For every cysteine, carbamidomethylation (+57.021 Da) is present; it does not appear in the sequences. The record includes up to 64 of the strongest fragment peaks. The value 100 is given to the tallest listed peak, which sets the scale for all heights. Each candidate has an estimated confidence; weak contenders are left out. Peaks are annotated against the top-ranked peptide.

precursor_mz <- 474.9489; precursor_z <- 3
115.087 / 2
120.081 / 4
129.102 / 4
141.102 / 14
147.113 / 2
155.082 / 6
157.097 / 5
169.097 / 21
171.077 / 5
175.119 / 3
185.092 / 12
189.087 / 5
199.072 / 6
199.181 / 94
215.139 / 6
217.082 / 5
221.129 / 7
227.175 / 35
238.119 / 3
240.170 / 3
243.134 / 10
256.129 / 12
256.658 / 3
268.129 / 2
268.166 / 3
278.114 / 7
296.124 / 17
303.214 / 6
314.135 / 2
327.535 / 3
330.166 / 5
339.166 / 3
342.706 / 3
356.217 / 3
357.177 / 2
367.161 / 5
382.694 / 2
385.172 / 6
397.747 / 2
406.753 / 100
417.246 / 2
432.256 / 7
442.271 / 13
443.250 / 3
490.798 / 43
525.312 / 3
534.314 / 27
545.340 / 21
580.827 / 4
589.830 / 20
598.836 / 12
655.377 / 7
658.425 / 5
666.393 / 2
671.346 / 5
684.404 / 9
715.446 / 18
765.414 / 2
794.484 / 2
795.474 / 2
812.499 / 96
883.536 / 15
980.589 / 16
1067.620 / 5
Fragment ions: 147.113 (y1 +K) | 303.214 (y2 +R) | 432.256 (y3 +E) | 545.340 (y4 +I) | 658.425 (y5 +I) | 715.446 (y6 +G) | 812.499 (y7 +P) | 406.753 (y7(2+)) | 883.536 (y8 +A) | 442.271 (y8(2+)) | 980.589 (y9 +P) | 490.798 (y9(2+)) | 1067.620 (y10 +S) | 534.314 (y10(2+)) | 598.836 (y11(2+) +E) | 655.377 (y12(2+) +L) | 227.175 (b2 +LL) | 356.217 (b3 +E) | 443.250 (b4 +S) | 765.414 (b8) | 129.102 (y1-H2O) | 794.484 (y7-H2O) | 795.474 (y7-NH3) | 397.747 (y7-H2O(2+)) | 525.312 (y10-H2O(2+)) | 589.830 (y11-H2O(2+)) | 199.181 (a2) | 141.102 (internal PA-CO) | 155.082 (internal PG) | 157.097 (internal SP-CO) | 169.097 (internal PA) | 185.092 (internal SP) | 189.087 (internal ES-CO) | 199.072 (internal ES-H2O) | 215.139 (internal LE-CO) | 217.082 (internal ES) | 238.119 (internal SPA-H2O) | 243.134 (internal LE) | 256.129 (internal SPA) | 268.166 (internal PGI) | 296.124 (internal ESP-H2O) | 314.135 (internal ESP) | 330.166 (internal LES) | 385.172 (internal ESPA) | 666.393 (internal PGIIER)
Ranking:
1. LLESPAPGIIERK - 99%
Modified residues: none; Formula: C64H111N17O19; Monoisotopic mass: 1421.8242 Da; Precursor mass error: +0.5 ppm; Share of listed intensity explained: 90%; Backbone bonds with an ion: 12 of 12; From protein: ATP synthase subunit alpha (atpA, P27179); Protein positions: 129-141; Organism: Synechocystis sp.; Residues the ladder does not order: none

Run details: Taxonomy: Synechocystis sp. PCC 6803 substr. GT-I. Sample conditions: strain: PCC 6803 substrain GT-I; material: cells; medium: BG-11; setting: turbidostat photobioreactor, artificial day-night light regime, 7% CO2. Enzyme used for proteolysis: trypsin. The spectra come from Q Exactive HF, and fragmentation was by HCD.